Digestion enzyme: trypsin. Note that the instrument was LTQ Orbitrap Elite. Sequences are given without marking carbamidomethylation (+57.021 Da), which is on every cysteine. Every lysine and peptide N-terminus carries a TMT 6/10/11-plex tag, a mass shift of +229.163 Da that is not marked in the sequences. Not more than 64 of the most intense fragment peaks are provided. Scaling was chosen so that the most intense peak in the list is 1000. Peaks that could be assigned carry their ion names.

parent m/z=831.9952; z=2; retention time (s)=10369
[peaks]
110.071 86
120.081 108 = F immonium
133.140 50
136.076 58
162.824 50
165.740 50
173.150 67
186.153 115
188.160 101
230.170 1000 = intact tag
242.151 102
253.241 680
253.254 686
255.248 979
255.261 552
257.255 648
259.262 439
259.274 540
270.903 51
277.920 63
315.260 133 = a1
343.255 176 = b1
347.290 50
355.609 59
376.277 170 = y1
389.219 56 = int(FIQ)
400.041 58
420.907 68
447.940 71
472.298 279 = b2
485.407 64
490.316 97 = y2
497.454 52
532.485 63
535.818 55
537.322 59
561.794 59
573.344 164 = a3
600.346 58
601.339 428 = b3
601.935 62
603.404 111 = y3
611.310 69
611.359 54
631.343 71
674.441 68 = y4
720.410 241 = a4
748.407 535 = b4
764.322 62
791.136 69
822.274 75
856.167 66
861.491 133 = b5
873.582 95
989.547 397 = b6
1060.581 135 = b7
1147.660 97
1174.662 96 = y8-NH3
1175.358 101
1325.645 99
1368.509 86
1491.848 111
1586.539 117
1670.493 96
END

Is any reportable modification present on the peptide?
None.

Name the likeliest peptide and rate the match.
LEEFIQALNK
Est. probability: 0.99
Competing matches: n/a

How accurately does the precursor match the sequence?
The deviation from the calculated m/z of 831.9952 is 0.0 ppm.